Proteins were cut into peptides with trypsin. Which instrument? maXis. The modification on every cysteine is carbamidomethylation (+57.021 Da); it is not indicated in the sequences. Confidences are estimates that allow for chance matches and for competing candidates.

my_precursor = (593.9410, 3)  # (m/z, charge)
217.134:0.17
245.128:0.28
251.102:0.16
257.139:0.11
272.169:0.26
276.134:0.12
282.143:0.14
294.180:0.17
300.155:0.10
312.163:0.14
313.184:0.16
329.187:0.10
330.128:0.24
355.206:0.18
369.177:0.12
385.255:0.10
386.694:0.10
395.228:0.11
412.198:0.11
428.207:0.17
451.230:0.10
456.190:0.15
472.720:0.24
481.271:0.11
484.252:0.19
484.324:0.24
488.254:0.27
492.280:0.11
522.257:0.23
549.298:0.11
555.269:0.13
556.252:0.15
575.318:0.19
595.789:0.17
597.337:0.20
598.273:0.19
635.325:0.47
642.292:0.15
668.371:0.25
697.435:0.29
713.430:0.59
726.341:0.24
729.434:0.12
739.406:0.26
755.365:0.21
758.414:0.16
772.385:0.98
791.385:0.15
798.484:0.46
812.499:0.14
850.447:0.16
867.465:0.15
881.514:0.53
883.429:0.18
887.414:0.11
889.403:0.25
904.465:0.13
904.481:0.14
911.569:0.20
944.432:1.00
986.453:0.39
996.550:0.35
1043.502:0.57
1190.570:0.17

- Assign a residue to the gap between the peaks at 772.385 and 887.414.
  A difference of 115.029 is observed; it matches aspartate (D), residue mass 115.027.

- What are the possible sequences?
  - DVDYPFVGDHFQQGR, probability 0.99

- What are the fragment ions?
  944.432,y(8)
772.385,y(6)
1043.502,y(9)
635.325,y(5)
488.254,y(4)
472.720,y(8) 2+
330.128,b(3)
522.257,y(9) 2+
755.365,y(6)-NH3
595.789,y(10) 2+
1190.570,y(10)
887.414,y(7)
386.694,y(6) 2+

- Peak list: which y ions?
  y4, y5, y6, y7, y8, y9 and y10.

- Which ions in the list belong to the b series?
  b3.

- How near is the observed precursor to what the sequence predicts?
  Theory gives m/z 593.9410; the error is then 0.0 ppm.